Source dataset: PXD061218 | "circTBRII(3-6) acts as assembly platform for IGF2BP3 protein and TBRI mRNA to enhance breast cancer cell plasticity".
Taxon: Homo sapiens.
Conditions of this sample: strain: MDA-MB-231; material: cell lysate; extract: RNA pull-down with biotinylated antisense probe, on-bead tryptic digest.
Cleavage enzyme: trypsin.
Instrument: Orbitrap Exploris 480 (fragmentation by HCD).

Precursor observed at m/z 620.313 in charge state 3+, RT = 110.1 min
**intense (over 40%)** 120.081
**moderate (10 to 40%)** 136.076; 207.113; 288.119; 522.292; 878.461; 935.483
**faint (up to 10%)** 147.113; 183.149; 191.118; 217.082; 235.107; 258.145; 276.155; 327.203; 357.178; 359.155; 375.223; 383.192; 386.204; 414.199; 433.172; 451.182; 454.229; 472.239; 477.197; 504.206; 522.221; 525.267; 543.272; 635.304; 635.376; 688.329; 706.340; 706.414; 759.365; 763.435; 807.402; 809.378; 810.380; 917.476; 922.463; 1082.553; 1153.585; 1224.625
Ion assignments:
147.113 y1
276.155 y2
375.223 y3
522.292 y4
635.376 y5
706.414 y6
763.435 y7
235.107 b2
451.182 b4
522.221 b5
635.304 b6
706.340 b7
258.145 y2-H2O
917.476 y9-NH3
433.172 b4-H2O
504.206 b5-H2O
688.329 b7-H2O
759.365 b8-H2O
207.113 a2
217.082 internal-SE
288.119 internal-SEA
327.203 internal-ALAA
120.081 F immonium
136.076 Y immonium
Putative peptide: AYSEALAAFGNGALFVEK picked at isotope +1 (highly likely)
Elemental formula: C86H128N20O26; Monoisotopic mass: 1856.9309 Da; Matched intensity: 73%; Residues whose order the peaks leave open: A1-Y2, S3-E4, A8-N11